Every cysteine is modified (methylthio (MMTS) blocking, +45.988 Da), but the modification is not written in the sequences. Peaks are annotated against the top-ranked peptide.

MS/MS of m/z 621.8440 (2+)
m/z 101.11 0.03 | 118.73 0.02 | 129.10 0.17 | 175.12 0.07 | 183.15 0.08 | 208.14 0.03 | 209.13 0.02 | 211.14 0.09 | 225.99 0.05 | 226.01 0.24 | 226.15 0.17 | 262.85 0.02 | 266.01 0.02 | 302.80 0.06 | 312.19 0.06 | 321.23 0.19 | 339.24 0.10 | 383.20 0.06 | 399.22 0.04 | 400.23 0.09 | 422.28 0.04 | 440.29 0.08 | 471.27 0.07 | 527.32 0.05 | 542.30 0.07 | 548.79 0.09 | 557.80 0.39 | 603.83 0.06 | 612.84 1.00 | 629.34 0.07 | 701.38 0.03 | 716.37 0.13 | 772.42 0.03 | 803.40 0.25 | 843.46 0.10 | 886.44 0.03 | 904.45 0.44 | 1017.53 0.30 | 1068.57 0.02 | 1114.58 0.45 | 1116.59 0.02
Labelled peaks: 101.11: a1; 175.12: y1; 183.15: int. PL-CO; 208.14: b2-H2O; 209.13: b2-NH3; 211.14: int. PL; 226.15: b2; 312.19: int. PLT; 321.23: b3-H2O; 339.24: b3; 383.20: y3-NH3; 399.22: int. PLTS; 400.23: y3; 422.28: b4-H2O; 440.29: b4; 471.27: y4; 527.32: b5; 542.30: y5; 548.79: y11-H2O++; 557.80: y11++; 612.84: precursor-H2O++; 629.34: y6; 701.38: b7; 716.37: y7; 772.42: b8; 803.40: y8; 843.46: b9; 886.44: y9-H2O; 904.45: y9; 1017.53: y10; 1068.57: b11; 1114.58: y11
Putative peptide: KPLTSSSAAPQR (0.90)
Chemical formula: C52H91N17O18 | Theoretical neutral mass: 1241.6728 Da | Precursor mass error: +0.5 ppm | Cleavages seen: 10 of 11

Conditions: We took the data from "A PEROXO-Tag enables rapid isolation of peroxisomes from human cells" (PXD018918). The sample was prepared from Homo sapiens. Sample details: strain: HEK293T; material: whole-cell lysate; extract: none (whole-cell digest); pool: Control-PEROXO and HA-PEROXO cells combined, high pH fractionated. The digesting enzyme was trypsin. MS instrument: Q Exactive HF-X.